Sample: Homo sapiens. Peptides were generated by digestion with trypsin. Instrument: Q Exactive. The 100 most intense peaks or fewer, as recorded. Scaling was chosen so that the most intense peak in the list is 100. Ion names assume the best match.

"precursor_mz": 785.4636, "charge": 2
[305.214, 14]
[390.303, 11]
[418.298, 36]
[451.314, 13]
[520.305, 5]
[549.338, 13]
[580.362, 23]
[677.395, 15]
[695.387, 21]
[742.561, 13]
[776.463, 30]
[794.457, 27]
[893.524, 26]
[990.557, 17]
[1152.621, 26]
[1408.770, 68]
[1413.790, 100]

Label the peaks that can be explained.
y1+ +K(tmtpro) = 451.314 | y2+ +E = 580.362 | y3+ +D = 695.387 | y4+ +V = 794.457 | y5+ +V = 893.524 | y7+ +MQ = 1152.621 | b1+ +(tmtpro)-I = 418.298 | b2+ +M = 549.338 | b3+ +Q = 677.395 | b4+ +V = 776.463 | b6+ +VD = 990.557 | a1+ = 390.303 | intact tag = 305.214

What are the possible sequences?
(tmtpro)-IMQVVDEK(tmtpro)
Confidence: 0.99

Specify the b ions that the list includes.
b1, b2, b3, b4 and b6.

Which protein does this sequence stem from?
Acid ceramidase (ASAH1, Q13510), residues 93 to 100.